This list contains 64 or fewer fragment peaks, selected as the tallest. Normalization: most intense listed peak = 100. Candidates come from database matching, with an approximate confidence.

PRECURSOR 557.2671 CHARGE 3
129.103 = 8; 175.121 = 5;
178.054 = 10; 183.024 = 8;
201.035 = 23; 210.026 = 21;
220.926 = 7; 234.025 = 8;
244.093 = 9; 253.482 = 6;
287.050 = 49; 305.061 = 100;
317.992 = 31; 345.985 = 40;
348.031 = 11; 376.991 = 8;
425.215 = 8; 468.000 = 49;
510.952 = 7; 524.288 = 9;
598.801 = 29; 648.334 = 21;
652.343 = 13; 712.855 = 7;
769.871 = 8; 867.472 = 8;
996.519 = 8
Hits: {"MNEVAEESKQVSYR": "99%"}
Formula: C69H112N20O26S; Backbone bonds with an ion: 10 of 13; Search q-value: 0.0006; Observed mass: 1668.779 Da; Order not shown by the fragments: A5-E6, S8-K9, S12-Y13
Peaks accounted for: 598.80 is y10²⁺, 648.33 is y11²⁺, 652.34 is y5, 524.29 is y4, 867.47 is y7, 425.22 is y3, 769.87 is y13²⁺, 996.52 is y8, 712.86 is y12²⁺, 175.12 is y1

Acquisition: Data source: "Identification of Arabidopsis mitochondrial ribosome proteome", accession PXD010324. Sample organism: Arabidopsis thaliana. The proteins were cleaved with trypsin. MS used: Q Exactive.